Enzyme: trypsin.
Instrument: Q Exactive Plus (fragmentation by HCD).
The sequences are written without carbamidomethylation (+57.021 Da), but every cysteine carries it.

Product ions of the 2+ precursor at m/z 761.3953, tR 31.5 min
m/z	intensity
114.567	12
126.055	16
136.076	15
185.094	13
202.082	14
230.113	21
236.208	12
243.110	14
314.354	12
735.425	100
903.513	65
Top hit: QTSNSTPAPQNQIK(+8) (prob. 60%)
Peak identities:
114.567	12	none
126.055	16	none
136.076	15	none
185.094	13	none
202.082	14	internal SN
230.113	21	b2
236.208	12	none
243.110	14	internal QN
314.354	12	none
735.425	100	y6
903.513	65	y8